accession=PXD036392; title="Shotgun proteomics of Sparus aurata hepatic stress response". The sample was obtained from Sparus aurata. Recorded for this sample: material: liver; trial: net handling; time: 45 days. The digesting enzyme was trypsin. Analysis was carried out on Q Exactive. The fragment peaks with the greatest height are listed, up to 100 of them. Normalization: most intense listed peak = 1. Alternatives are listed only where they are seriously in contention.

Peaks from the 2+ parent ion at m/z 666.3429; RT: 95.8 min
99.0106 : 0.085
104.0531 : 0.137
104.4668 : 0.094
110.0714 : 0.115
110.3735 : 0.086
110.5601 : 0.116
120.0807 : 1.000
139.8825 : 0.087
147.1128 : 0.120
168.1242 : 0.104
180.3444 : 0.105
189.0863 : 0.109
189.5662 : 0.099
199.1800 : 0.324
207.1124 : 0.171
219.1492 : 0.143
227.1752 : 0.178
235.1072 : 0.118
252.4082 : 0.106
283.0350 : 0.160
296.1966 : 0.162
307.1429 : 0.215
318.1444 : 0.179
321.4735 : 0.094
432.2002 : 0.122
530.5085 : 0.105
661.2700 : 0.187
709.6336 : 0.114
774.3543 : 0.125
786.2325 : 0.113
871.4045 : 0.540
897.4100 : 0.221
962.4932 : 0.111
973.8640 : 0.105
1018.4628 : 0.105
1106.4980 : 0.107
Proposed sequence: LLSFPLNDC(cam)PR
Est. probability: 99%
Elemental formula: C59H94N16O17S | Calculated monoisotopic mass: 1330.6704 Da | Mass error: +0.7 ppm | Bond coverage: 5 of 10 | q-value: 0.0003 | Taxon: Sparus aurata | Observed mass: 1330.671 Da
Fragment assignments:
mz,ion
432.2002,y3 +C(cam)PR
661.2700,y5 +ND
774.3543,y6 +L
871.4045,y7 +P
227.1752,b2 +LL
296.1966,b3-H2O
199.1800,a2
207.1124,int SF-CO
235.1072,int SF
120.0807,Imm-F